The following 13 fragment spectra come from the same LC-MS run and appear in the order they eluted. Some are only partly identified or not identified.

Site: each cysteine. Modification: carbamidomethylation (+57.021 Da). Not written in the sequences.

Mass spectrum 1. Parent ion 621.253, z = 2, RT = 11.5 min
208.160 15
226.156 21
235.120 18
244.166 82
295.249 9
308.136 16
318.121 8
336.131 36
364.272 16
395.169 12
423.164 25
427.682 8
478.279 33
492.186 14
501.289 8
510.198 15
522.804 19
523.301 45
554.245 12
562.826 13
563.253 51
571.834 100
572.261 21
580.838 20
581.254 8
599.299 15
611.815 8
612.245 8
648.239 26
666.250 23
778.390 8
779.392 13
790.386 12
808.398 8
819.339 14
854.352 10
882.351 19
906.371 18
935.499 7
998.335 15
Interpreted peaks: y2-H2O at 226.156 | internal-PH at 235.120 | y2 at 244.166 | a3 at 308.136 | b3-H2O at 318.121 | b3 at 336.131 | a4 at 395.169 | b4 at 423.164 | y4 at 478.279 | b5-H2O at 492.186 | b5 at 510.198 | p-H3PO4++ at 572.261 | p-H2O++ at 612.245 | b7-H3PO4 at 666.250 | y8-H3PO4 at 808.398 | y7 at 819.339 | y8 at 906.371 | b9 at 998.335
Candidate: (-17.03)-QSHSSSS(+79.97)PHPK 0.75; alternatively (-17.03)-QSHSSS(+79.97)SPHPK 0.15; alternatively (-17.03)-QSHSS(+79.97)SSPHPK 0.05
Localization is not certain.
Source protein: Serine/arginine repetitive matrix protein 2 (SRRM2, Q9UQ35)
Location: 833-843

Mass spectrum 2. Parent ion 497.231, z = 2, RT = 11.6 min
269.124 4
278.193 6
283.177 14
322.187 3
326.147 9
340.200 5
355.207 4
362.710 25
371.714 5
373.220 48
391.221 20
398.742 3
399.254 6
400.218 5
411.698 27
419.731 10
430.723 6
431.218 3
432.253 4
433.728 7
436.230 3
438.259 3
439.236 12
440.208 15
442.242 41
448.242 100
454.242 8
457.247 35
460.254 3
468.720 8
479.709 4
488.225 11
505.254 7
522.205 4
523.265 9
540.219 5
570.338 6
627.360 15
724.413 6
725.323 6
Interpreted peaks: b4 at 269.124 | internal-PGK at 283.177 | b5 at 326.147 | internal-GPGK at 340.200 | y3-H2O at 355.207 | y7-H3PO4++ at 362.710 | y3 at 373.220 | y8-H3PO4++ at 391.221 | y7++ at 411.698 | y9-H3PO4++ at 419.731 | b6-H2O at 436.230 | y8++ at 440.208 | y4-H3PO4 at 442.242 | p-H3PO4++ at 448.242 | b6 at 454.242 | y9++ at 468.720 | p-H2O++ at 488.225 | y4-H2O at 522.205 | b7-H3PO4 at 523.265 | y4 at 540.219 | y5-H3PO4 at 570.338 | y6-H3PO4 at 627.360 | y7-H3PO4 at 724.413
Candidate: GGGPGKS(+79.97)PTR 0.99
Source protein: Mitotic-spindle organizing protein 2B (MZT2B, Q6NZ67)
Location: 146-155

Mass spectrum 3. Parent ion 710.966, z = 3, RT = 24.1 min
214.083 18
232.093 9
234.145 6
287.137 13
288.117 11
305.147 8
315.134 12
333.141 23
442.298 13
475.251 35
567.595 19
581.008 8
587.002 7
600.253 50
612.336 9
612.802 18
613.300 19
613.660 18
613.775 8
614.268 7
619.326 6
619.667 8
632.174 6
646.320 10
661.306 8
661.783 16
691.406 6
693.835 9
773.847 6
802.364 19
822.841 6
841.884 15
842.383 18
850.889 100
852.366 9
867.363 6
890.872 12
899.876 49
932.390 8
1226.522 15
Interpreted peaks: b3-H2O at 214.083 | b3 at 232.093 | y2 at 234.145 | internal-GTE at 288.117 | a4 at 305.147 | b4-H2O at 315.134 | b4 at 333.141 | y5 at 475.251 | y14-H3PO4++ at 693.835 | y15-H3PO4++ at 773.847 | y16-H3PO4++ at 802.364 | y15++ at 822.841 | y17-H3PO4++ at 850.889 | y8 at 867.363 | y17-H2O++ at 890.872 | y17++ at 899.876
Candidate: SSGTPGCSSGTERPQS(+79.97)PGSSK 0.85
Source protein: Fanconi anemia group M protein (FANCM, Q8IYD8)
Location: 19-39

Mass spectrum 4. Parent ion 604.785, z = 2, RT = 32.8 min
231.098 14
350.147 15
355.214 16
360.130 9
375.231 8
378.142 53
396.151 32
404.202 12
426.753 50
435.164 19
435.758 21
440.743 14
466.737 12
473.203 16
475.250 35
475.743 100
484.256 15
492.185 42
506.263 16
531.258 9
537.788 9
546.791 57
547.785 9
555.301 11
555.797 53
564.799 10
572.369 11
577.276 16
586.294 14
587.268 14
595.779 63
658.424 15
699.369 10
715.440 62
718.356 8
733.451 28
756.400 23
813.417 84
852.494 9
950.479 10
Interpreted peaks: b3-H2O at 378.142 | b3 at 396.151 | b4-H2O at 435.164 | p-H3PO4++ at 555.797 | p-H2O++ at 595.779 | y6 at 756.400 | y7 at 813.417
Candidate: T(+79.97)LTGHLPMMK 0.60

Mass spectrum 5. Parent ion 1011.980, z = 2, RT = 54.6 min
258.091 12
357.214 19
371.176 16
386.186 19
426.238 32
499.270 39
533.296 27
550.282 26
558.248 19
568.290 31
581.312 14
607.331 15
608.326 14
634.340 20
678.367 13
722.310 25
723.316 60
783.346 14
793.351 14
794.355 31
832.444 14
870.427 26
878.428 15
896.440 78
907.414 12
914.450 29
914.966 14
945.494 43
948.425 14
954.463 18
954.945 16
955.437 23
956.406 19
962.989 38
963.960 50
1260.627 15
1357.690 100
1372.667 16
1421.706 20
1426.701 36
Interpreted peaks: b3 at 371.176 | internal-PCK at 386.186 | b4 at 499.270 | b5-H3PO4 at 568.290 | y6 at 608.326 | b14++ at 794.355 | y17++ at 955.437 | p-H3PO4++ at 962.989 | y12 at 1260.627 | y13 at 1357.690 | y14-H3PO4 at 1426.701
Candidate: IPCKS(+79.97)PPPELTDTATSTK 0.90
Source protein: Proliferation marker protein Ki-67 (MKI67, P46013)
Location: 2584-2601

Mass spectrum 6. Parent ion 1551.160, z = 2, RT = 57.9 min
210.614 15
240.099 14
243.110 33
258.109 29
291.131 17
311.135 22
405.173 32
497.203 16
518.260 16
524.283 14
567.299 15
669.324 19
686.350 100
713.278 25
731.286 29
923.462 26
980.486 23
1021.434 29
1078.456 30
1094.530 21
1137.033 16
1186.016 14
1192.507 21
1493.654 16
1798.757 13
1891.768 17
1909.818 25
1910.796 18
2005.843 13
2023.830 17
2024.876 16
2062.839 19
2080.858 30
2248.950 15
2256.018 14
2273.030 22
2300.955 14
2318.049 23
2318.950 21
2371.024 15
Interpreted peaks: b2-H2O at 240.099 | internal-NQ at 243.110 | b2 at 258.109 | y3 at 291.131 | b3-H2O at 311.135 | y4 at 405.173 | b5-H2O at 497.203 | y5 at 518.260 | internal-PALNQ at 524.283 | y7-NH3 at 669.324 | y7 at 686.350 | b7-H2O at 713.278 | b7 at 731.286 | y10-H3PO4 at 923.462 | y11-H3PO4 at 980.486 | y10 at 1021.434 | y11 at 1078.456 | y12-H3PO4 at 1094.530 | y24-H3PO4++ at 1137.033 | y24++ at 1186.016 | y12 at 1192.507 | y18 at 1798.757 | b19-H2O at 1891.768 | b19 at 1909.818 | y19-NH3 at 1910.796 | b20-H2O at 2005.843 | b20 at 2023.830 | b21-H2O at 2062.839 | b21 at 2080.858 | b23 at 2248.950 | y24-H3PO4 at 2273.030 | y24 at 2371.024
Candidate: EQAEGSEPTSGTEGPEHSVNGPAS(+79.97)PALNQGS 0.90
Source protein: Receptor-type tyrosine-protein phosphatase C (PTPRC, P08575)
Location: 1276-1306

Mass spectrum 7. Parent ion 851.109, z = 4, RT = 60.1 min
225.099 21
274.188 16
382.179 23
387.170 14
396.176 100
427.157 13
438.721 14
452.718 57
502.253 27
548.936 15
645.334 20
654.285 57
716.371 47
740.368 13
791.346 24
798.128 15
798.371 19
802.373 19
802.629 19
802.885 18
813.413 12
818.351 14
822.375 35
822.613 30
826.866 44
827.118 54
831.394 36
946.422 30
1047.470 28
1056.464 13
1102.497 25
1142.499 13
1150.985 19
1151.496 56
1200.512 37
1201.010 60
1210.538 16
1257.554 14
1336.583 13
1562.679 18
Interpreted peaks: b2 at 225.099 | y2 at 274.188 | b7-H2O++ at 387.170 | b7++ at 396.176 | b4 at 427.157 | b8++ at 452.718 | b9++ at 502.253 | y5 at 645.334 | b6 at 654.285 | y6 at 716.371 | b7 at 791.346 | y7 at 831.394 | y8 at 946.422 | y9 at 1047.470 | y20-H3PO4++ at 1150.985 | y21-H3PO4++ at 1200.512 | y21-H3PO4++ isotope at 1201.010 | y10 at 1210.538 | y12-H3PO4 at 1336.583 | y14-H3PO4 at 1562.679
Candidate: HSSDINHLVTQGRES(+79.97)PEGS(+79.97)YTDDANQEVR 0.90; alternatively HSSDINHLVT(+79.97)QGRESPEGS(+79.97)YTDDANQEVR 0.10
Localization is not certain.
Source protein: Formin-binding protein 1-like (FNBP1L, Q5T0N5)
Location: 487-515

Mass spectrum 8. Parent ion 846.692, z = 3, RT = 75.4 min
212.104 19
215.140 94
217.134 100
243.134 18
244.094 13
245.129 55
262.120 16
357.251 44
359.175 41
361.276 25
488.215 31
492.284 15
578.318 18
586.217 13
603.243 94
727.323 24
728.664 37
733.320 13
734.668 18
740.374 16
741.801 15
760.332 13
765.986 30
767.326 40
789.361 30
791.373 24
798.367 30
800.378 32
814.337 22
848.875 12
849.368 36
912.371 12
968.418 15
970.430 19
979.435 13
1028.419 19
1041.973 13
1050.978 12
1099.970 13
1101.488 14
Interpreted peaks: a2 at 215.140 | b2 at 243.134 | y3 at 357.251 | y13++ at 741.801 | y20+++ at 765.986 | y15-H3PO4++ at 798.367
Candidate: EIPFNEDPNPNTHSS(+79.97)GPST(+79.97)PLK 0.15; alternatively EIPFNEDPNPNTHS(+79.97)SGPST(+79.97)PLK 0.10; alternatively EIPFNEDPNPNTHS(+79.97)S(+79.97)GPSTPLK 0.05; alternatively EIPFNEDPNPNTHS(+79.97)SGPS(+79.97)TPLK 0.05
Localization is not certain.

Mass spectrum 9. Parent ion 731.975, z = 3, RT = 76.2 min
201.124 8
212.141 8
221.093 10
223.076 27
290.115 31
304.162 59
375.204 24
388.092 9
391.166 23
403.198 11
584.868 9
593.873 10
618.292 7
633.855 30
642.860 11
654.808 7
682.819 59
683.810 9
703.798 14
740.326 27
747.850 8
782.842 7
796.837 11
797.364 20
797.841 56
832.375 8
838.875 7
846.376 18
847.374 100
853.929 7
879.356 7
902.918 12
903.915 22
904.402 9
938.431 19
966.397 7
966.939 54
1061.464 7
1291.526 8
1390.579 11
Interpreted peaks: internal-LS at 201.124 | b2 at 221.093 | b3-H3PO4 at 290.115 | y2 at 304.162 | b3 at 388.092 | b4-H3PO4 at 403.198 | y10++ at 618.292 | y11++ at 682.819 | y12++ at 740.326 | y13++ at 797.841 | y14++ at 847.374 | y7 at 879.356 | y15++ at 903.915 | y16-H3PO4++ at 938.431 | y8 at 966.397 | y17-H3PO4++ at 966.939 | y9-H2O at 1061.464
Candidate: YGS(+79.97)IVDDERLSAEEMDER 0.99
Source protein: Ras GTPase-activating-like protein IQGAP2 (IQGAP2, Q13576)
Location: 14-31

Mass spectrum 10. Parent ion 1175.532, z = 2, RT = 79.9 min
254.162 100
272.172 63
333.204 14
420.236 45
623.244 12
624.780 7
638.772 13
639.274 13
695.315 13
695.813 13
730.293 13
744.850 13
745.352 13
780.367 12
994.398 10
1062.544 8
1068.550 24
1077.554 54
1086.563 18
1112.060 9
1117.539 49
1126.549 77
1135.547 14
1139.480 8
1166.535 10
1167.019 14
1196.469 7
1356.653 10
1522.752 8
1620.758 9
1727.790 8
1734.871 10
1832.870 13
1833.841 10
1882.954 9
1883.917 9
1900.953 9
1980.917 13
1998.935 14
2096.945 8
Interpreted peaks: b2 at 254.162 | y2 at 272.172 | b3-H2O at 333.204 | b4-H3PO4 at 420.236 | y5 at 623.244 | y12-H2O++ at 695.813 | b6 at 730.293 | y8 at 994.398 | p-H3PO4++ at 1126.549 | p-H2O++ at 1166.535 | p-NH3++ at 1167.019 | y10 at 1196.469 | b12 at 1356.653 | y14 at 1620.758 | b15 at 1727.790 | y16-H3PO4 at 1734.871 | y16 at 1832.870 | b18-H3PO4 at 1980.917 | y18-H3PO4 at 1998.935
Candidate: RPPS(+79.97)PDVIVLSDNEQPSS(+79.97)PR 0.85
Source protein: Transcriptional repressor p66-alpha (GATAD2A, Q86YP4)
Location: 97-116

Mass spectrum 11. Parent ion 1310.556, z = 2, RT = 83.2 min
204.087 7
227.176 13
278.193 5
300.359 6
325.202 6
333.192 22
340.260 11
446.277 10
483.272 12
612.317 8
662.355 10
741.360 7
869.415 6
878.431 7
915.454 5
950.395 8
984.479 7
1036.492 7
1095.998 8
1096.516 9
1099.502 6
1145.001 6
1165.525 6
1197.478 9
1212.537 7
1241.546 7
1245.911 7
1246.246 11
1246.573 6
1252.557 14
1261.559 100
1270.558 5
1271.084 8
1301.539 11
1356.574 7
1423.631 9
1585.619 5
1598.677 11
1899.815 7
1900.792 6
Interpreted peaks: internal-LL at 227.176 | y2 at 333.192 | y3 at 446.277 | y5 at 662.355 | y7 at 878.431 | b8 at 915.454 | b9-H3PO4 at 984.479 | y9 at 1036.492 | y19-H3PO4++ at 1095.998 | b10-H3PO4 at 1099.502 | y19++ at 1145.001 | y10 at 1165.525 | b10 at 1197.478 | p-H3PO4++ at 1261.559 | p-H2O++ at 1301.539 | y12 at 1423.631
Candidate: SEDSLLRNS(+79.97)DEEESASESELWK 0.75; alternatively SEDS(+79.97)LLRNSDEEESASESELWK 0.10
Localization is not certain.
Source protein: Protein FRA10AC1 (FRA10AC1, Q70Z53)
Location: 270-291

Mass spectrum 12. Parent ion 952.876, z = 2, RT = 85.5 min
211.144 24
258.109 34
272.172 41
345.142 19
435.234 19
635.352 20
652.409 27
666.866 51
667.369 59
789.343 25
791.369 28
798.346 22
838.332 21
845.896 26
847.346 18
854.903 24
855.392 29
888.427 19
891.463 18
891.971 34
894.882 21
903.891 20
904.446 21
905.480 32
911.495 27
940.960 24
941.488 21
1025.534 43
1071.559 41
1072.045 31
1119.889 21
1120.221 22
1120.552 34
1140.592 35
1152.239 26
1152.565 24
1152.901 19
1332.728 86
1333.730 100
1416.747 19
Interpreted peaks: b2 at 211.144 | y2 at 272.172 | y3 at 435.234 | y5 at 635.352 | y15-H3PO4++ at 847.346 | p-H3PO4++ at 903.891
Candidate: LPGSYDS(+79.97)TSS(+79.97)DSLYPR 0.25; alternatively LPGSYDS(+79.97)TS(+79.97)SDSLYPR 0.15; alternatively LPGSYDS(+79.97)T(+79.97)SSDSLYPR 0.10; alternatively LPGS(+79.97)YDS(+79.97)TSSDSLYPR 0.05
Localization is not certain.

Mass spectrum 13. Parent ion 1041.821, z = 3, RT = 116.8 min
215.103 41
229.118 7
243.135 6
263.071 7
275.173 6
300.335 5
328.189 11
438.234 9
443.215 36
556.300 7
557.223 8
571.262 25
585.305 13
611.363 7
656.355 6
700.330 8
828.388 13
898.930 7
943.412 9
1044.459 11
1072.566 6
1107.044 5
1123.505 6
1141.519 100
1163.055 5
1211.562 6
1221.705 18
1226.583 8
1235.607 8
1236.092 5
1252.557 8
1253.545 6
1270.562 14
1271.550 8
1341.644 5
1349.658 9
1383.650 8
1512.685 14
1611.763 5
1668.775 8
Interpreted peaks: b2 at 215.103 | internal-LD at 229.118 | internal-IE at 243.135 | y2 at 275.173 | b3 at 328.189 | y3 at 438.234 | b4 at 443.215 | b5 at 556.300 | internal-PTDQD at 557.223 | y9++ at 571.262 | y4 at 585.305 | y5 at 700.330 | y6 at 828.388 | y15++ at 898.930 | y7 at 943.412 | y8 at 1044.459 | y19-H3PO4++ at 1107.044 | y9-H2O at 1123.505 | y9 at 1141.519 | y20-NH3++ at 1211.562 | y21-H3PO4++ at 1235.607 | y10-H2O at 1252.557 | y10-NH3 at 1253.545 | y10 at 1270.562 | y23-H3PO4++ at 1349.658 | y11 at 1383.650 | b13 at 1512.685 | b14 at 1611.763 | y14 at 1668.775
Candidate: DVLDIEQFS(+79.97)TVKGVELEPTDQDFYQK 0.75; alternatively DVLDIEQFST(+79.97)VKGVELEPTDQDFYQK 0.25
Localization is not certain.
Source protein: G protein-coupled receptor kinase 6 (GRK6, P43250)
Location: 476-501

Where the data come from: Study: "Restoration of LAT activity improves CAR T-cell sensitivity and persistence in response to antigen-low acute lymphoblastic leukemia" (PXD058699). Sample from Homo sapiens. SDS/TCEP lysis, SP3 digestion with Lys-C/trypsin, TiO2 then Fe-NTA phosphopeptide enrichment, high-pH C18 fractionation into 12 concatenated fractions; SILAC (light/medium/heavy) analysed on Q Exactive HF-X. Protein cleavage by trypsin. Acquisition details: instrument Q Exactive HF-X, fragmentation HCD.